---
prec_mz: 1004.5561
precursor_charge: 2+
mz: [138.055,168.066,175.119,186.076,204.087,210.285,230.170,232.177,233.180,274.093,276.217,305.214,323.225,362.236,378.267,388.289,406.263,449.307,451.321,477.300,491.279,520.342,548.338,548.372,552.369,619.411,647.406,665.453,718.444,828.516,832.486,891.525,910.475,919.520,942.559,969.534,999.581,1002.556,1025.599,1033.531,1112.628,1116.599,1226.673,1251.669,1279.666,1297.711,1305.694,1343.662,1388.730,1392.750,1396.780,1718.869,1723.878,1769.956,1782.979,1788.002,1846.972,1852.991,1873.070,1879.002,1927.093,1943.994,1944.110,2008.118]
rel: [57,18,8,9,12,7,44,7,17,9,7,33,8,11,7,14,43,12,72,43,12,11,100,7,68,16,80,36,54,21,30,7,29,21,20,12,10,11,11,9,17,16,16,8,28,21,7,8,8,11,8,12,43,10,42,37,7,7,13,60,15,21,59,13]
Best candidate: [TMTpro]-TAAVANSM[Oxidation]NYLTK[TMTpro] [99%]
Modified residues: a TMTpro tag on the N-terminus, oxidation on M8 and a TMTpro tag on K13 | Chemical formula: C75[13C]14H148N18[15N]4O27S | Monoisotopic mass: 2007.0956 Da | Precursor error: +1.0 ppm | Intensity explained: 56% | Backbone bonds with an ion: 12 of 12 | Protein: UDP-glucose:glycoprotein glucosyltransferase 1 (UGGT1, Q9NYU2) | Protein's organism: Homo sapiens | Neutral mass: 2007.098 Da
Ion assignments:
548.338  b3
647.406  b4
451.321  y1
552.369  y2
718.444  b5
406.263  b1
477.300  b2
665.453  y3
305.214  cleaved tag
832.486  b6
1279.666  b10-64
828.516  y4
1297.711  y9-64
919.520  b7
942.559  y5
1112.628  y7-64
1116.599  b9-64
1226.673  y8-64
619.411  a4
2008.118  precursor
449.307  a2
1392.750  b11-64
1002.556  b8-64
1025.599  y6-64
520.342  a3
1343.662  b10
1396.780  y10-64
891.525  a7
378.267  a1

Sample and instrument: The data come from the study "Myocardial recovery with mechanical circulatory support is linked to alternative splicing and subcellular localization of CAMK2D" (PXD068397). The origin of the sample is Homo sapiens. enzyme=trypsin. Spectra were acquired on Q Exactive HF-X. Processing: isotope clusters collapsed and converted to charge 1; other peaks left as measured.